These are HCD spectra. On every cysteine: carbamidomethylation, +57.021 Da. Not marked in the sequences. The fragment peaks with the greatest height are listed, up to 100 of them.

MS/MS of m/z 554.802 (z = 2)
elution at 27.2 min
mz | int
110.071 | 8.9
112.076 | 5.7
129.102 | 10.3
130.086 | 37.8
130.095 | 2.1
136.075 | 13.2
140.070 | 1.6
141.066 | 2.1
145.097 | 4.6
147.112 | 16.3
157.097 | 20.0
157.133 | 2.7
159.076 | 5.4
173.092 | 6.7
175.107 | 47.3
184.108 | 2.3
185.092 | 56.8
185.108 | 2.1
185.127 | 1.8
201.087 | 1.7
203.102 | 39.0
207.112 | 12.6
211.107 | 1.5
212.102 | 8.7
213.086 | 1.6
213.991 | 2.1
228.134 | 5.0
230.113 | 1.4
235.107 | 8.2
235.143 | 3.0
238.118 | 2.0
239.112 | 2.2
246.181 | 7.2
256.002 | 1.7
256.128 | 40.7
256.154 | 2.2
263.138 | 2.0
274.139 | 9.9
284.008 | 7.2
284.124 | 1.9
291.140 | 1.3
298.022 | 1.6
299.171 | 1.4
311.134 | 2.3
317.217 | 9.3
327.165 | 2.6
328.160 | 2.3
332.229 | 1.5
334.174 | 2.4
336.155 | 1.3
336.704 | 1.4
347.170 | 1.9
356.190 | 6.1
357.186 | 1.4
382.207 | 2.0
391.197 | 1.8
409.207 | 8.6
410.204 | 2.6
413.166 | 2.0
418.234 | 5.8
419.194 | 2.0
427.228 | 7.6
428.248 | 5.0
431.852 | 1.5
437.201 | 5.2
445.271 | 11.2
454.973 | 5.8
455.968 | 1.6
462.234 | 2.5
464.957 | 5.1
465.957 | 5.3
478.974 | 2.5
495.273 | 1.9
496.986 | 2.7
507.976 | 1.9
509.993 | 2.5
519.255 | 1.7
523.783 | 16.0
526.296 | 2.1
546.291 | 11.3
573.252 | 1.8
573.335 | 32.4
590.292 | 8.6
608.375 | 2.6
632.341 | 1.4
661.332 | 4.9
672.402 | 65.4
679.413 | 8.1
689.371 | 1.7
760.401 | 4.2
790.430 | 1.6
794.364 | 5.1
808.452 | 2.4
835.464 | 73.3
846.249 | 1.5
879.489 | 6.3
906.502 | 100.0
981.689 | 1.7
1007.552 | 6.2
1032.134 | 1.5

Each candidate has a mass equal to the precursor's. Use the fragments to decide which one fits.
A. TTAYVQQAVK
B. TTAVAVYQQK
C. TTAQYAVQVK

A, which is TTAYVQQAVK. How many b and y ions match? 14 for A, 7 for B and 8 for C.

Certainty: 0.99
Annotation:
- 906.502: y8
- 835.464: y7
- 672.402: y6
- 185.092: b2-H2O
- 175.107: a2
- 256.128: b3-H2O
- 203.102: b2
- 130.086: y1-NH3
- 573.335: y5
- 147.112: y1
- 136.075: imm Y
- 207.112: internal-AY-CO
- 546.291: precursor-NH3^2
- 445.271: y4
- 129.102: y1-H2O
- 274.139: b3
- 317.217: y3
- 409.207: a4
- 235.107: internal-AY
- 427.228: internal-VQQA
- 246.181: y2
- 173.092: internal-TA
- 1007.552: y9
- 356.190: internal-VQQ
- 418.234: y7^2
- 437.201: b4
- 428.248: y4-NH3
- 228.134: internal-VQ
- 145.097: internal-TA-CO
- 235.143: internal-YV-CO
- 462.234: internal-AYVQ
- 334.174: internal-AYV
- 328.160: internal-QQA
- 263.138: internal-YV
- 419.194: b4-H2O
- 495.273: y9-H2O^2
- 391.197: internal-YVQ
- 519.255: internal-YVQQ
- 299.171: internal-QAV
- 336.704: y6^2
- 336.155: internal-TAY